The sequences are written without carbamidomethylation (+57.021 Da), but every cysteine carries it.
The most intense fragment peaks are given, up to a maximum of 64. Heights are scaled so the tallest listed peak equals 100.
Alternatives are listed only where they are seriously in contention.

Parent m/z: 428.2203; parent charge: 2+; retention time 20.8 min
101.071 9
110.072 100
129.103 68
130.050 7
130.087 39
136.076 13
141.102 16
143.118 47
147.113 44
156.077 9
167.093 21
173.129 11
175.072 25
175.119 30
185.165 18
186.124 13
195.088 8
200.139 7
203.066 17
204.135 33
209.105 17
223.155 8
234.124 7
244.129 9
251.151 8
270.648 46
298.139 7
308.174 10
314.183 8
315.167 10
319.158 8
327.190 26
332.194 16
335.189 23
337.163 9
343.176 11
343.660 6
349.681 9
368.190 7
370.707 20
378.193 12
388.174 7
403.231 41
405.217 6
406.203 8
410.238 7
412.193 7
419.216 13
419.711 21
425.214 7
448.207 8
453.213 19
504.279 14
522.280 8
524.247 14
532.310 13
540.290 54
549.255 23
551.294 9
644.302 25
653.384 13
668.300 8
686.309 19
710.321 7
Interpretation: DSLHAQGK
Chance of being right: 0.99
Theoretical neutral mass: 854.4246 Da
Bonds covered: 7 of 7
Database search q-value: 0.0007
From protein: Ribosomal protein L36a (RPL36A, A0A8V0YUB1)
Residues: 152-159
Peaks accounted for:
110.072	imm. H
129.103	y1-H2O
540.290	y5
270.648	y5^2
147.113	y1
403.231	y4
130.087	y1-NH3
204.135	y2
327.190	y6^2
175.072	a2
419.711	precursor-NH3^2
370.707	y7^2
453.213	b4
203.066	b2
209.105	internal-HA
332.194	y3
524.247	b5
419.216	precursor-H2O^2
186.124	y2-H2O
315.167	y3-NH3
337.163	internal-HAQ
101.071	imm. Q
251.151	internal-LH
223.155	internal-LH-CO
314.183	y3-H2O
425.214	a4
298.139	b3-H2O

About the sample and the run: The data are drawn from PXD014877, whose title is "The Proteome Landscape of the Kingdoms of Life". Sample details: organism: Gallus gallus; fraction: high-pH fraction 7. The protease here was trypsin. Recorded with HCD fragmentation (instrument: Q Exactive).